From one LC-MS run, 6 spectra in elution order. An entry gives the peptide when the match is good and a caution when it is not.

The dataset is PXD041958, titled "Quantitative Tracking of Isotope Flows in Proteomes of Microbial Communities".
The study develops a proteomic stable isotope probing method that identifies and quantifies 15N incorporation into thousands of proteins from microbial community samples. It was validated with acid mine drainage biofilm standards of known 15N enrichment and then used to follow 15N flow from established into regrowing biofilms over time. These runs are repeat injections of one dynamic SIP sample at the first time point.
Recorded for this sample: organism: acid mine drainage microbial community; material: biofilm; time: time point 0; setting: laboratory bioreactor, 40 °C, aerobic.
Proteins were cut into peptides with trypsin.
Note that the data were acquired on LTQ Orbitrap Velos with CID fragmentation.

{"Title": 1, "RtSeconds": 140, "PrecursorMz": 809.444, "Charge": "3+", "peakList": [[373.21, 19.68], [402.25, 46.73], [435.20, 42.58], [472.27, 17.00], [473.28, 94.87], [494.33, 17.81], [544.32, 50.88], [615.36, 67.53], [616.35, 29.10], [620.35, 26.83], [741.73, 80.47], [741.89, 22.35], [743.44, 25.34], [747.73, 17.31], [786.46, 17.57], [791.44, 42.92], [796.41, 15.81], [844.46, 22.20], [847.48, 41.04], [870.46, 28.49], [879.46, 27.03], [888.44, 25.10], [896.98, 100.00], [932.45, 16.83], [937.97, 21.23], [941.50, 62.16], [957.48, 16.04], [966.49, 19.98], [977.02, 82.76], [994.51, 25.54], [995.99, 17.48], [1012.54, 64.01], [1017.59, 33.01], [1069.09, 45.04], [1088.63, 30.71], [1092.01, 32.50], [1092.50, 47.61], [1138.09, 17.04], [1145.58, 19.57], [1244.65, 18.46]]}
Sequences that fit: no confident match

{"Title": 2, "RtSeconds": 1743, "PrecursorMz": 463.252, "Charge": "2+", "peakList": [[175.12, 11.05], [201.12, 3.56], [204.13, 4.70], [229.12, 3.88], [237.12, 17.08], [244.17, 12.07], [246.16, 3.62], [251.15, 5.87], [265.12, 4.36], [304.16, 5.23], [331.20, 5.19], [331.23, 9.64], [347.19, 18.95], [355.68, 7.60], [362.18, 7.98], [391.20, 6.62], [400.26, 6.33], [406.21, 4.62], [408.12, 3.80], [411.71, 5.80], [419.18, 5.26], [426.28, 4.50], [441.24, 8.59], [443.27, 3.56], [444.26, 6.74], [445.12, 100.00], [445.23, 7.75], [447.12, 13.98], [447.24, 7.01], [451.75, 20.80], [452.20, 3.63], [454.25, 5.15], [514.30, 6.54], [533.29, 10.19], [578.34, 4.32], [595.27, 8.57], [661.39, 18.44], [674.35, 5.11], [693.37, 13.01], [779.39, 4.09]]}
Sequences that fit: {"TYKSDLAK": 0.65}
Peak identities: 201.12 [y2-NH3] | 237.12 [a2] | 265.12 [b2] | 331.23 [y3] | 454.25 [prec-H2O++] | 533.29 [y5] | 595.27 [b5] | 661.39 [y6] | 779.39 [b7]

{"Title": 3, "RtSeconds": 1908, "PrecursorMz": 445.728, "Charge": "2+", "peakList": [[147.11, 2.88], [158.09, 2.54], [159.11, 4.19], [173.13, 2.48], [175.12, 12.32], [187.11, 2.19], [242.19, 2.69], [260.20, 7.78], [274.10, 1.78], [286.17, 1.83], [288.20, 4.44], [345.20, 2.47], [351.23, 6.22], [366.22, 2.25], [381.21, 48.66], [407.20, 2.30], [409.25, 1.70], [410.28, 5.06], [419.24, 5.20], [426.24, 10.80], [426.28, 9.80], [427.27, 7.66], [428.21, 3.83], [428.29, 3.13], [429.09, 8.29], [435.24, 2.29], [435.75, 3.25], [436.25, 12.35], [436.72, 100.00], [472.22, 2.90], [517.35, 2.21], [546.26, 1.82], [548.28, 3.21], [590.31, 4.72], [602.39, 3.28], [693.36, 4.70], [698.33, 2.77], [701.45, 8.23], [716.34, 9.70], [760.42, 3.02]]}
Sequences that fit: {"EGREMLR": 0.80}
Peak identities: 158.09 [y1-NH3] | 175.12 [y1] | 288.20 [y2] | 381.21 [y6++] | 419.24 [y3] | 436.72 [prec-H2O++] | 472.22 [b4] | 548.28 [y4] | 698.33 [b6-H2O] | 716.34 [b6]

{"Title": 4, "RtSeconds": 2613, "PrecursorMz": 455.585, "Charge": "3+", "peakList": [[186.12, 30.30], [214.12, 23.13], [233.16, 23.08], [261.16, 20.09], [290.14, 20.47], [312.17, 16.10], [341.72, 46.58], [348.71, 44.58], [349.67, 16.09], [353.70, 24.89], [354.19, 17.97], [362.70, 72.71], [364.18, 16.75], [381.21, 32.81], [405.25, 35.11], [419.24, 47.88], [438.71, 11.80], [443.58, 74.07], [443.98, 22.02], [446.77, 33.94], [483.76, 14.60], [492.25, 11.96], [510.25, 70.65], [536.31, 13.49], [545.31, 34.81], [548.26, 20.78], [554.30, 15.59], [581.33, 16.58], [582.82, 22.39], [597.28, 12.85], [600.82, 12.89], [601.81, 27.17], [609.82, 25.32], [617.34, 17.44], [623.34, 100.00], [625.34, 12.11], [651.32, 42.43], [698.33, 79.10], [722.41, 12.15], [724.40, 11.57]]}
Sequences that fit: {"EKKQEVIESFK": 0.95}
Monoisotopic mass: 1363.7347 Da
Backbone bonds with an ion: 6 of 10
Peak identities: 312.17 [y5++] | 362.70 [b6-H2O++] | 381.21 [y3] | 419.24 [b7-H2O++] | 483.76 [b8-H2O++] | 492.25 [y4-H2O] | 510.25 [y4] | 554.30 [y9++] | 600.82 [b10-H2O++] | 609.82 [b10++] | 623.34 [y5] | 722.41 [y6] | 724.40 [b6-H2O]

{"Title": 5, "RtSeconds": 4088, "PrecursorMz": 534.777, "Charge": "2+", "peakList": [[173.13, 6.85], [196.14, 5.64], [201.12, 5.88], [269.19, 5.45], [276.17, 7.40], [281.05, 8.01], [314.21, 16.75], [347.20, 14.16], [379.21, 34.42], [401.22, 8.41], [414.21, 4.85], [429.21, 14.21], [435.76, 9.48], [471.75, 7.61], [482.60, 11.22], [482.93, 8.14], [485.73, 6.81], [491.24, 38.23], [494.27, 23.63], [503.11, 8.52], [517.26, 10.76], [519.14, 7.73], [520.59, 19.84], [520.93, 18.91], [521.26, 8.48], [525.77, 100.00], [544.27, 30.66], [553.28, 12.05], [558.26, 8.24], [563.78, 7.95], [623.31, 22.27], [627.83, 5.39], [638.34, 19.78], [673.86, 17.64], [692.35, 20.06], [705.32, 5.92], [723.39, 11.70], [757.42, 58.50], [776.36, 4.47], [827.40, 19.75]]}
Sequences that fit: {"QIGFEFATR": 0.95}
Monoisotopic mass: 1067.5400 Da
Backbone bonds with an ion: 5 of 8
Peak identities: 276.17 [y2] | 347.20 [y3] | 414.21 [y7++] | 429.21 [b4-NH3] | 494.27 [y4] | 525.77 [prec-H2O++] | 558.26 [b5-NH3] | 623.31 [y5] | 705.32 [b6-NH3] | 776.36 [b7-NH3] | 827.40 [y7]

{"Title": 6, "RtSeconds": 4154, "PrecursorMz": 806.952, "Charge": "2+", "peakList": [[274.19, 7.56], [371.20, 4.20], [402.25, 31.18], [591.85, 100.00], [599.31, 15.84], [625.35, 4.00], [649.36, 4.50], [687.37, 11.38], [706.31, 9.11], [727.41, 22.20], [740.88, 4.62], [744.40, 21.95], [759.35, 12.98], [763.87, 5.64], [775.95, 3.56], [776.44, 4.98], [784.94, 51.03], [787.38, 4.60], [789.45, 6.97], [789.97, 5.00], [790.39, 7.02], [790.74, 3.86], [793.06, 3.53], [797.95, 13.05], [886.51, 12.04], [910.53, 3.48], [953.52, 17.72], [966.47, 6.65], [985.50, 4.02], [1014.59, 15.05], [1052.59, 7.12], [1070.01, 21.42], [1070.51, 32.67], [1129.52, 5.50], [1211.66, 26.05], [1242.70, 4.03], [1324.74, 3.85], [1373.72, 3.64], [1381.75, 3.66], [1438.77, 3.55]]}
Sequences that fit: {"TLTDLVSRPVEIGGR": 0.95}
Monoisotopic mass: 1611.8944 Da
Backbone bonds with an ion: 7 of 14
Peak identities: 402.25 [y4] | 591.85 [y11++] | 625.35 [b6-H2O] | 649.36 [y12++] | 727.41 [y7] | 797.95 [prec-H2O++] | 886.51 [b8] | 953.52 [y9-NH3] | 1052.59 [y10-NH3] | 1211.66 [b11] | 1324.74 [b12] | 1381.75 [b13] | 1438.77 [b14]